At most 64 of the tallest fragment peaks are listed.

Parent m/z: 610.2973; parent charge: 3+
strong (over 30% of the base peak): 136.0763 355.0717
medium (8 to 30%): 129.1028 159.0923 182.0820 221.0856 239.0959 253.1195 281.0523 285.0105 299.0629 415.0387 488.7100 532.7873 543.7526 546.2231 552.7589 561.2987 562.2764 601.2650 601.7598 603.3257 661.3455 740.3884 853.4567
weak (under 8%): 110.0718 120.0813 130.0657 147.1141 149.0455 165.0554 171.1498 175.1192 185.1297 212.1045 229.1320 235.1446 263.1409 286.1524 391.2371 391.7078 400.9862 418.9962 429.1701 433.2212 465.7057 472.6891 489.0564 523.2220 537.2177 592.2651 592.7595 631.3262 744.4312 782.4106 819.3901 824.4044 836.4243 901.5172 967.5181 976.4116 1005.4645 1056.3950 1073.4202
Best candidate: YVKPSEDWYVNSWR
Estimated confidence: confident, 99%
Modifications: none | Elemental formula: C86H117N21O24 | Theoretical neutral mass: 1827.8580 Da | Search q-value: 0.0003 | Residues the ladder does not order: Y1-V2, P4-D7, N11-W13
Fragment ions:
y1	175.1192
y4	562.2764
y5	661.3455
y6	824.4044
b2	263.1409
b3	391.2371
b7	819.3901
b8	1005.4645
a2	235.1446
imm. Y	136.0763
imm. W	159.0923

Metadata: Biological source: Saccharomyces cerevisiae. Sample details: material: mitochondria; genotype: fmp40 deletion; method: Orbitrap Exploris 480, DDA positive mode. The digestion used trypsin. Peptides were fragmented with HCD.